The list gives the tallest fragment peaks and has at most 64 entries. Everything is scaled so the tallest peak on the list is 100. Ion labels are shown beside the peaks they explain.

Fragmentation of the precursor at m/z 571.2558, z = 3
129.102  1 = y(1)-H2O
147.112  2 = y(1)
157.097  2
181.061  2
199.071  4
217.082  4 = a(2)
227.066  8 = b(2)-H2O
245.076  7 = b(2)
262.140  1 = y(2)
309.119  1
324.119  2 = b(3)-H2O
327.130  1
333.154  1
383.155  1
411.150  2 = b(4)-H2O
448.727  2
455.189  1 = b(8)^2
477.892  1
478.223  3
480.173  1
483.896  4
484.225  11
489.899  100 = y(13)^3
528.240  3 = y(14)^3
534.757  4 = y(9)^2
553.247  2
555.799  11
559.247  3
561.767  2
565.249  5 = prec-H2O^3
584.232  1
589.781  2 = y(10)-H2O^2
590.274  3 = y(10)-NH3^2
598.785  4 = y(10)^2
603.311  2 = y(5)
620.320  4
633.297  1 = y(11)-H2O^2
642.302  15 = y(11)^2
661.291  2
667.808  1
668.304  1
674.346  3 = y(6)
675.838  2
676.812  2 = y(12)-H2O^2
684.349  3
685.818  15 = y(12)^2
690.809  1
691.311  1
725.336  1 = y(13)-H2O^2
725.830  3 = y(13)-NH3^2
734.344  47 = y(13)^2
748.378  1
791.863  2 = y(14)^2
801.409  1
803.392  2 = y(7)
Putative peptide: EDPSSQHQEANNLDK - 99%
Formula: C68H106N22O30
Calculated monoisotopic mass: 1710.7445 Da
Precursor error: +0.6 ppm
Explained intensity: 77%
Bonds covered: 11 of 14
Observed mass: 1710.746 Da

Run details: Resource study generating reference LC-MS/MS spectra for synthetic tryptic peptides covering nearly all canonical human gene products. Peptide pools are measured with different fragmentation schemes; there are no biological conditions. Conditions of this sample: run type: standard. Fragmentation type: HCD. No biological sample was used; the peptides were synthesised.